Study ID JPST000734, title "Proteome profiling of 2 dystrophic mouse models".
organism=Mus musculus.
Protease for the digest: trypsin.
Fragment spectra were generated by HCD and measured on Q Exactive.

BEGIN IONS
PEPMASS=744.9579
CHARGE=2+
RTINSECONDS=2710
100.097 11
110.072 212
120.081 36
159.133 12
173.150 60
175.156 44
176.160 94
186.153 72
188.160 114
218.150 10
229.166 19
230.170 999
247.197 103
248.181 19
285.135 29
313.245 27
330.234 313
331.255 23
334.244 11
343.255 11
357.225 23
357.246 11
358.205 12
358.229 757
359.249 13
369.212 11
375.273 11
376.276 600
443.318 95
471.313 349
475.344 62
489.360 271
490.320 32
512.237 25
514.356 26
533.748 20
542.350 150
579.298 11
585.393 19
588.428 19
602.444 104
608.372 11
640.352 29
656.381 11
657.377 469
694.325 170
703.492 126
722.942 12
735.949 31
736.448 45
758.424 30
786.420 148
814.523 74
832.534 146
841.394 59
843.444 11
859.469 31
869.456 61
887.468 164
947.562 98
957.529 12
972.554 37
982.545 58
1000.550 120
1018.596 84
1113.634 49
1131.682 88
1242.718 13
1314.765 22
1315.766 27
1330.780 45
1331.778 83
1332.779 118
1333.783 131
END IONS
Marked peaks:
mz,ion
376.276,y1 +K(tmt)
489.360,y2 +L
602.444,y3 +L
703.492,y4 +T
832.534,y5 +E
947.562,y6 +D
1018.596,y7 +A
1131.682,y8 +L
358.229,b1 +(tmt)-Q
471.313,b2 +L
542.350,b3 +A
657.377,b4 +D
786.420,b5 +E
887.468,b6 +T
1000.550,b7 +L
1113.634,b8 +L
359.249,y1-17
814.523,y5-18
640.352,b4-17
869.456,b6-18
982.545,b7-18
330.234,a1
443.318,a2
514.356,a3
758.424,a5
859.469,a6
972.554,a7
735.949,prec-18^2
736.448,prec-17^2
230.170,intact tag
Best candidate: (tmt)-QLADETLLK(tmt)
Est. probability: 99%
Theoretical neutral mass: 1487.8965 Da; Backbone bonds with an ion: 8 of 8; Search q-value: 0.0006; Protein: Lamin-B1 (Lmnb1, P14733); Protein positions: 184-192; Stretches of unproven order: none